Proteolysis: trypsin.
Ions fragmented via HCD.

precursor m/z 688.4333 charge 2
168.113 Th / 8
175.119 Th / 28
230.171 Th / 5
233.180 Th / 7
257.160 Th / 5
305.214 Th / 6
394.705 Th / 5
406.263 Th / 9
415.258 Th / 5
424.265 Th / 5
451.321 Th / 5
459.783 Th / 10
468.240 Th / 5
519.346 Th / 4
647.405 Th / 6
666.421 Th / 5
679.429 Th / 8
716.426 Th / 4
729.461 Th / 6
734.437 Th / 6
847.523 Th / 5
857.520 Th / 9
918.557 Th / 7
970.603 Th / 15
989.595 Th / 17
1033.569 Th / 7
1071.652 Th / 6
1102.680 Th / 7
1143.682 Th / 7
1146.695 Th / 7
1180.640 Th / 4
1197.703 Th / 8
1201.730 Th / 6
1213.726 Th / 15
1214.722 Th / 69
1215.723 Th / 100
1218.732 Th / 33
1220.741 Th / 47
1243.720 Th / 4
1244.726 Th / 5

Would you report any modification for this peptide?
Yes, the peptide carries a TMTpro tag on the N-terminus.

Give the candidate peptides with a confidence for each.
[TMTpro]-TIQSLAAIVR
Assignment confidence: 0.99
Competing matches: none

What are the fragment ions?
y1 +R (175.119) | y7 (729.461) | y8 +Q (857.520) | y9 +I (970.603) | b1 +[TMTpro]-T (406.263) | b2 +I (519.346) | b3 +Q (647.405) | b4 +S (734.437) | b5 +L (847.523) | b6 +A (918.557) | b7 +A (989.595) | b8 +I (1102.680) | y2-NH3 (257.160) | b4-H2O (716.426) | precursor-H2O²⁺ (679.429) | intact tag (305.214)

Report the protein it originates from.
Guanine nucleotide-binding protein G(o) subunit alpha (Gnao1, P18872), residues 77 to 86.

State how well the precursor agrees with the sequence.
Calculation gives m/z 688.4332, hence an error of +0.1 ppm.